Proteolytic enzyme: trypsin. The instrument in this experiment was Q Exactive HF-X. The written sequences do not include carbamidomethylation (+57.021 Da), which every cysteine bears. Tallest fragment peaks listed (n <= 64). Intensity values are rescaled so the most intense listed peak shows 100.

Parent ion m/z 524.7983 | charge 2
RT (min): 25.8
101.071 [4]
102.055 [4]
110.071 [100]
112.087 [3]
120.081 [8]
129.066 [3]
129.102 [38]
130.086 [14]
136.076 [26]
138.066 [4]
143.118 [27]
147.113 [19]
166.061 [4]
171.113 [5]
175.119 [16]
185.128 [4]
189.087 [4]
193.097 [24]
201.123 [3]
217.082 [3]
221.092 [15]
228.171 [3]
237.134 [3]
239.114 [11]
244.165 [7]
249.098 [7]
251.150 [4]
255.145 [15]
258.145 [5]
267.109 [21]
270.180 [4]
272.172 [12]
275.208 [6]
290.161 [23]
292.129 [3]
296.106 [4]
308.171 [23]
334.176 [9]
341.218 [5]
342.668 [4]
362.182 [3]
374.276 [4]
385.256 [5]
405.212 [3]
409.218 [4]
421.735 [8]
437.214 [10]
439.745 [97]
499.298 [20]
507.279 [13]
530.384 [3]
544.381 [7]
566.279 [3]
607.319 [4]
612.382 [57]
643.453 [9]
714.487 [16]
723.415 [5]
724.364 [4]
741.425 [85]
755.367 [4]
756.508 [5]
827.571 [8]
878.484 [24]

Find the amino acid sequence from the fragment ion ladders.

Given a precursor m/z of 524.7983 and a charge of 2+, the neutral mass equals 1047.582 Da.

y ladder, read from the C-terminal end, beginning with water plus a proton (19.018):
y1 175.119: +156.101 = R
y2 272.172: +97.053 = P
y3 385.256: +113.084 = L/I
y4 499.298: +114.042 = N
y5 612.382: +113.084 = L/I
y6 741.425: +129.043 = E
y7 878.484: +137.059 = H
Gap from the last y ion to MH+: 170.11 = tentatively A + V, or G + L/I, order unknown

b-ion series, N-terminus onward, starting at 1.007 (a proton):
b2 171.113: +170.106 = tentatively A + V, or G + L/I, order unknown
b3 308.171: +137.058 = H
b4 437.214: +129.043 = E

That gives [gap 170.106]HELNLPR; these steps do not settle the rest. Any L could be I.

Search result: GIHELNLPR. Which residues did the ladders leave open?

170.106 Da is GI, whose residues add up to 170.106.
Peptide mass: 1047.583 Da (calculated).

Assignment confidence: almost certain, 99%
Fragment annotation: 102.055 -> imm E; 110.071 -> imm H; 112.087 -> imm R-NH3; 143.118 -> a(2); 171.113 -> b(2); 175.119 -> y(1); 239.114 -> internal-HE-CO; 249.098 -> internal-HE-H2O; 251.150 -> internal-IH; 255.145 -> y(2)-NH3; 267.109 -> internal-HE; 272.172 -> y(2); 290.161 -> b(3)-H2O; 308.171 -> b(3); 341.218 -> internal-LNL; 385.256 -> y(3); 409.218 -> a(4); 437.214 -> b(4); 439.745 -> y(7)^2+; 499.298 -> y(4); 612.382 -> y(5); 723.415 -> y(6)-H2O; 741.425 -> y(6); 878.484 -> y(7)